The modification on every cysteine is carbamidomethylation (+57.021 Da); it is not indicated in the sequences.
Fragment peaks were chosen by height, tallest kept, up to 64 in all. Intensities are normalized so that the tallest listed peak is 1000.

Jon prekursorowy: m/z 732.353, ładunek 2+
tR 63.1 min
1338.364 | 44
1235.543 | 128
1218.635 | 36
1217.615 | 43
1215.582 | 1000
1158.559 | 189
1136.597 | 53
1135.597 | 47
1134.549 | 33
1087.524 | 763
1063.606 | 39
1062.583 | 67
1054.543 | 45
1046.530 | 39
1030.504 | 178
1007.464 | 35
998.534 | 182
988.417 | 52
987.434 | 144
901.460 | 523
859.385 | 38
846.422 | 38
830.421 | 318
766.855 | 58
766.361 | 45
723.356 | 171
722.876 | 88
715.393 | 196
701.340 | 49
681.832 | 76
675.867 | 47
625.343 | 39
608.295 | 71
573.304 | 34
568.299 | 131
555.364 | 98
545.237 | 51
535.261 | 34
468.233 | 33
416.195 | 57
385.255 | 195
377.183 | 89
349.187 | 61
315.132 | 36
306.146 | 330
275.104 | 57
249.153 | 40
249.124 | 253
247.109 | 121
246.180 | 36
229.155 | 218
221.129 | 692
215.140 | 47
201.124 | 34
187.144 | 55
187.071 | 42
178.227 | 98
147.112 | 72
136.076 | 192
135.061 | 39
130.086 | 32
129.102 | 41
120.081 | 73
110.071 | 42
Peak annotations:
mz,ion
229.155,y2
385.255,y3
555.364,y5
715.393,y6
830.421,y7
901.460,y8
1030.504,y9
1087.524,y10
1158.559,y11
1215.582,y12
608.295,y12++
681.832,y13++
249.124,b2
306.146,b3
377.183,b4
1235.543,b12
535.261,y10-H2O++
416.195,b5-H2O
545.237,b6-H2O
221.129,a2
349.187,a4
723.356,precursor-H2O++
187.071,GE internal
315.132,GAGE internal
120.081,imm F
Matches:
#1 TFGAGEADCGLRPL	99%
Molecular formula: C62H98N18O21S | Calculated monoisotopic mass: 1462.6875 Da | Share of listed intensity explained: 71% | Order taken from the database: G10-L11, P13-L14

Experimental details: Species sampled: Mus musculus. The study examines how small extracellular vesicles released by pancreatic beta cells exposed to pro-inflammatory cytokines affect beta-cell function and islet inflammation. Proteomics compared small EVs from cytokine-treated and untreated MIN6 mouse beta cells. Sample conditions: strain: MIN6; material: small extracellular vesicles from beta cells. Cleavage enzyme: trypsin. Peptides were fragmented with HCD and the spectra were recorded on Orbitrap Fusion Lumos.